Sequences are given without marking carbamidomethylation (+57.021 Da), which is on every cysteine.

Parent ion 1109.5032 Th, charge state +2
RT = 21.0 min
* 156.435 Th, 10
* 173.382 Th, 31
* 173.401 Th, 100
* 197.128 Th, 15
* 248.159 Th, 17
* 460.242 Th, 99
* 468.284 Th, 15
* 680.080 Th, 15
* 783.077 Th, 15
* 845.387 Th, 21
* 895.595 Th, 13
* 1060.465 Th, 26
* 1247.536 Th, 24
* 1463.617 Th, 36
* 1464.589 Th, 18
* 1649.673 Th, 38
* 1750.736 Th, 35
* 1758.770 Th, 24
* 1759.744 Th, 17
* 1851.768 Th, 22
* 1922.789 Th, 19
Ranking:
* VPVATTGESESAEDGEAQPDTK	probable
Formula: C90H144N24O41 | Calculated monoisotopic mass: 2216.9921 Da | Mass error: -0.1 ppm | Cleavages seen: 10 of 21 | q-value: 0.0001 | Source protein: Trigger factor (tig, A0A0D8FY46) | Protein positions: 211-232 | Taxon: Ferrimicrobium acidiphilum
Peak labels: [(248.16, "y2"), (460.24, "y4"), (845.39, "y8"), (1247.54, "y12"), (1463.62, "y14"), (1649.67, "y16"), (1750.74, "y17"), (1851.77, "y18"), (1922.79, "y19"), (197.13, "b2"), (468.28, "b5"), (1758.77, "b18")]

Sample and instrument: Sample organism: Ferrimicrobium acidiphilum DSM 19497. Conditions of this sample: run type: fraction series; strain: DSM 19497; material: cells; fraction: basic reverse phase fraction 10. Protease: trypsin. Fragmentation by HCD; spectra measured on Orbitrap Fusion.